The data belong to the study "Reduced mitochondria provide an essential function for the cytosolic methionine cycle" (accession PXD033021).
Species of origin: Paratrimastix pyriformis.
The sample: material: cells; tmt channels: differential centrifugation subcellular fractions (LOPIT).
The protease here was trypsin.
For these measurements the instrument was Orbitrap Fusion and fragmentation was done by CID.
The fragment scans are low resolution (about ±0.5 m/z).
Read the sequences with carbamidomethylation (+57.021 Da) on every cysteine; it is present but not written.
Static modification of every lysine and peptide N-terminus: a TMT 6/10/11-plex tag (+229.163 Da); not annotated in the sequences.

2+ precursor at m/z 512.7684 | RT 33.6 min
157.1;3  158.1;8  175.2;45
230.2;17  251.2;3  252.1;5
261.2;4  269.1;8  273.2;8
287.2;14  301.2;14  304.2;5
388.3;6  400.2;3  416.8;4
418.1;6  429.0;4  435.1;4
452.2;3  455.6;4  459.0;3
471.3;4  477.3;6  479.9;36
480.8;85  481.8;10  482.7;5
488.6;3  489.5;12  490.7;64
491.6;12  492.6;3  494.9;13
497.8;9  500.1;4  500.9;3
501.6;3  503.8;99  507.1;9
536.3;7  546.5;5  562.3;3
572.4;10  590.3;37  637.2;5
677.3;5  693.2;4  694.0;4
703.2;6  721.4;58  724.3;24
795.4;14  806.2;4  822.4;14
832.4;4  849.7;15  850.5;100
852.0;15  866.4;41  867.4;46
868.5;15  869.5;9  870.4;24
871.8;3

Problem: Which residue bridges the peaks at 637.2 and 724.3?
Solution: Subtraction gives 87.1, which matches the residue mass of serine (S) (87.0).

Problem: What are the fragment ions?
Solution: 175.2 is y1 +R, 304.2 is y2 +E, 435.1 is y3 +M, 536.3 is y4 +T, 269.1 is y4 2+, 637.2 is y5 +T, 724.3 is y6 +S, 301.2 is b1 +A, 388.3 is b2 +S, 489.5 is b3 +T, 590.3 is b4 +T, 721.4 is b5 +M, 850.5 is b6 +E, 157.1 is y1-H2O, 158.1 is y1-NH3, 287.2 is y2-NH3, 418.1 is y3-NH3, 471.3 is b3-H2O, 572.4 is b4-H2O, 703.2 is b5-H2O, 832.4 is b6-H2O, 273.2 is a1, 562.3 is a4, 822.4 is a6, 503.8 is parent-H2O 2+

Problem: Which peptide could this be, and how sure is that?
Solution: ASTTMER [confident]

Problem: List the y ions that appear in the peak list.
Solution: y1, y2, y3, y4, y5 and y6.